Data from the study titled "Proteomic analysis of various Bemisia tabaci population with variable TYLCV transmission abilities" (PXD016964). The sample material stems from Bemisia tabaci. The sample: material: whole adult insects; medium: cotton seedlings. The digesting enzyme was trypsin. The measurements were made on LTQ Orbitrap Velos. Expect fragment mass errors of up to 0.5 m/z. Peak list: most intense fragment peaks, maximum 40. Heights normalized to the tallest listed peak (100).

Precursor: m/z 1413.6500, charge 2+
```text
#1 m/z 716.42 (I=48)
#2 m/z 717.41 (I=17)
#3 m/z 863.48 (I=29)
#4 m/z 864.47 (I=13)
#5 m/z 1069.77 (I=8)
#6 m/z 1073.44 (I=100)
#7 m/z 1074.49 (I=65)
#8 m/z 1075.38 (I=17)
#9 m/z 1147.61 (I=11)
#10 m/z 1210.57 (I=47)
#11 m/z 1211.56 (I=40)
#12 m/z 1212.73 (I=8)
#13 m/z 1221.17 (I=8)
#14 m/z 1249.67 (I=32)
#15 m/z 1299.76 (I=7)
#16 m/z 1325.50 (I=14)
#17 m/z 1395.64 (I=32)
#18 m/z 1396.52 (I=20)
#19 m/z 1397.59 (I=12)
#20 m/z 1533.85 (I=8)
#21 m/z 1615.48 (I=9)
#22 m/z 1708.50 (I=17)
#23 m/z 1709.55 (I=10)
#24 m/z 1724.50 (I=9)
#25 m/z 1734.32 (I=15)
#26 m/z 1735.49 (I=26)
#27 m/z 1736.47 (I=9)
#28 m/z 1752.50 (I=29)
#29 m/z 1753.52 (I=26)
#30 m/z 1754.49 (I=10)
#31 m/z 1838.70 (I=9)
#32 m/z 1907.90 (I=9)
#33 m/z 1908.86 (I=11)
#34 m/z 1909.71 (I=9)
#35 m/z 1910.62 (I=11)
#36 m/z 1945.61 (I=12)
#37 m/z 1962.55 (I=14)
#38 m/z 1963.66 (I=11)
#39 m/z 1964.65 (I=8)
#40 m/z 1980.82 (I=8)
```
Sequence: EVVGFGVN[+0.9840]GEEC[+45.9877]YADHPIFPYPAIR
Chance of being right: 80%
Also possible: EVVGFGVNGEEC[+45.9877]YADHPIFPYPAIR selected as M+1 (prob. 10%)
Protein: Cytochrome c oxidase subunit 4 (BEMITA_LOCUS8931, A0A9P0AEP5)
Protein's organism: Bemisia tabaci
Interpreted peaks, taking the likeliest candidate: y(6)+ 716.42 | y(6)+ isotope 717.41 | y(7)+ 863.48 | y(7)+ isotope 864.47 | y(18)++ 1069.77 | y(9)+ 1073.44 | y(9)+ isotope 1074.49 | y(10)+ 1210.57 | y(10)+ isotope 1211.56 | y(21)++ 1221.17 | y(22)++ 1249.67 | y(23)++ 1299.76 | y(11)+ 1325.50 | y(14)+ 1708.50 | y(14)+ isotope 1709.55 | b(16)-H2O+ 1735.49 | b(18)-H2O+ 1945.61